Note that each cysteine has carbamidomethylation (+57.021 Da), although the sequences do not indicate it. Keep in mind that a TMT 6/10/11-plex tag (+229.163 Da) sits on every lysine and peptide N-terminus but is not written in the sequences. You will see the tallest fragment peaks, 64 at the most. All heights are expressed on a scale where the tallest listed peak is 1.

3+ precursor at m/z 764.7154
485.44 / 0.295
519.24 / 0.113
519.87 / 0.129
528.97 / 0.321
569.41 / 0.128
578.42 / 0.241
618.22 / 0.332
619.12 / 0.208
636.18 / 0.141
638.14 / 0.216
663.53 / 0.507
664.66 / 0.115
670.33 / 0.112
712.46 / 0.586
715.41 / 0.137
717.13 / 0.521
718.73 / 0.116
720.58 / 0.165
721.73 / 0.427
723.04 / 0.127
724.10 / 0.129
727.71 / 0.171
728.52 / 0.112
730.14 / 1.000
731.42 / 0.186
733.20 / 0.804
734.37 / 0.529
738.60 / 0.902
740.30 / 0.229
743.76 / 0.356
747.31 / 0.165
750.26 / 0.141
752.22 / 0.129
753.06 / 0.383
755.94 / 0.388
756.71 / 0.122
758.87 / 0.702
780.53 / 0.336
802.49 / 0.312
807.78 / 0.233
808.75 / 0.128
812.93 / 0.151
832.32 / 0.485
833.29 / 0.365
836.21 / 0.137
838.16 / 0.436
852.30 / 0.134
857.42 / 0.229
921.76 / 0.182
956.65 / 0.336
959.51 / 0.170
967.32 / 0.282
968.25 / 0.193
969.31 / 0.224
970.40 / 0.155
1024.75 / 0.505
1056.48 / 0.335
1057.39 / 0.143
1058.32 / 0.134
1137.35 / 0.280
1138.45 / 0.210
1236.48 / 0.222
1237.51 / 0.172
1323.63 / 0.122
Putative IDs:
1) YNESEDGLVSHVDGSVISR	very high
Mods: only the fixed ones
Chemical formula: C94[13C]4H155N26[15N]O36
Theoretical neutral mass: 2291.1233 Da
Precursor error: +0.5 ppm
Matched intensity: 42%
Bond coverage: 11 of 18
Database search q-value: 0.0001
Taxon: Mus musculus
Measured neutral mass: 2291.124 Da
Residues whose order the peaks leave open: Y1-E3, G7-L8, G14-V16, I17-R19
Annotated peaks:
y9++ 485.44
y10++ 528.97
y11++ 578.42
y6 618.22
b3 636.18
y13++ 663.53
b4 723.04
y7 733.20
parent-H2O+++ 758.87
b12++ 780.53
y8 832.32
b13++ 838.16
b5 852.30
b14-H2O++ 857.42
b16++ 959.51
b6 967.32
b6 isotope 968.25
y9 969.31
y9 isotope 970.40
y10 1056.48
y10 isotope 1057.39
b8 1137.35
b8 isotope 1138.45
b9 1236.48
b9 isotope 1237.51
b10 1323.63

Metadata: Sample source (organism): Mus musculus. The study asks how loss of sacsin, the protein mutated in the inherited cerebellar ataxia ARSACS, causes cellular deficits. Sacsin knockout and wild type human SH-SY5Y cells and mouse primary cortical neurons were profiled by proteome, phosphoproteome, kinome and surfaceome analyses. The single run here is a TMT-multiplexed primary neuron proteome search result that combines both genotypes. Cleavage enzyme: trypsin. Which fragmentation method? CID. Low-resolution MS/MS; allow 0.5 m/z on fragment masses.